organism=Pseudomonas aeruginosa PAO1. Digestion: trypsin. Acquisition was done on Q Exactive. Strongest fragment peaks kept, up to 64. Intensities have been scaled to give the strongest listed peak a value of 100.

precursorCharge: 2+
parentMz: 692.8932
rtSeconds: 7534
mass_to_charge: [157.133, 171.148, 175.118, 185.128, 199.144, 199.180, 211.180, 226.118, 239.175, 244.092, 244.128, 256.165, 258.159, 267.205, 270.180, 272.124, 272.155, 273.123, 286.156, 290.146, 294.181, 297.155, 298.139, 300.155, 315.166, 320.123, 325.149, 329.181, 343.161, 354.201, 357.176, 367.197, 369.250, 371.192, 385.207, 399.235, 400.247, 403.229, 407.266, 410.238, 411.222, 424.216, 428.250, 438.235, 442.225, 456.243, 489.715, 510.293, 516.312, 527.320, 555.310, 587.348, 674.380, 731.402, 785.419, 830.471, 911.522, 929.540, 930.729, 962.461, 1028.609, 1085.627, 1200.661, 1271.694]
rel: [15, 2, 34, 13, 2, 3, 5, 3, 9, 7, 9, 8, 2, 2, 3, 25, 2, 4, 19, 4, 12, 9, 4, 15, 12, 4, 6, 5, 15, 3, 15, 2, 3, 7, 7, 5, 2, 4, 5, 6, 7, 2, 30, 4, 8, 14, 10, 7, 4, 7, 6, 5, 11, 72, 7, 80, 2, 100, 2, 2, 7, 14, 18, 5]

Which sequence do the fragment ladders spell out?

Precursor m/z 692.8932, charge 2+, neutral mass 1383.772 Da.

The y-ion series, read from the C-terminus, with a start of 19.018 (water plus a proton):
y1 175.118: +156.100 = R
y2 290.146: +115.028 = D
y3 403.229: +113.083 = L/I
y4 516.312: +113.083 = L/I
y5 587.348: +71.036 = A
y6 674.380: +87.032 = S
y7 731.402: +57.022 = G
y8 830.471: +99.069 = V
y9 929.540: +99.069 = V
y10 1028.609: +99.069 = V
y11 1085.627: +57.018 = G
y12 1200.661: +115.034 = D
y13 1271.694: +71.033 = A
Taking the last y ion from MH+ leaves 113.09 = L/I

From a start of one proton (1.007), the b ions read from the N-terminal end:
b2 185.128: +184.121 = a gap that fits A + L/I (order open)
b3 300.155: +115.027 = D
b4 357.176: +57.021 = G
b5 456.243: +99.067 = V
b6 555.310: +99.067 = V

With a calculated mass of 1383.772 Da, LADGVVVGSALIDR is the matched peptide. The mass differences alone cannot distinguish L from I.

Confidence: very high
Annotated peaks: 175.118 (y1), 290.146 (y2), 403.229 (y3), 516.312 (y4), 587.348 (y5), 674.380 (y6), 731.402 (y7), 830.471 (y8), 929.540 (y9), 1028.609 (y10), 1085.627 (y11), 1200.661 (y12), 1271.694 (y13), 185.128 (b2), 300.155 (b3), 357.176 (b4), 456.243 (b5), 555.310 (b6), 911.522 (y9-H2O), 438.235 (b5-H2O), 157.133 (a2), 329.181 (a4), 428.250 (a5), 527.320 (a6), 171.148 (int(VV-CO)), 199.144 (int(VV)), 226.118 (int(VGS-H2O)), 244.092 (int(ADG)), 244.128 (int(VGS)), 256.165 (int(GVV)), 272.124 (int(DGV)), 315.166 (int(VGSA)), 343.161 (int(ADGV)), 371.192 (int(DGVV))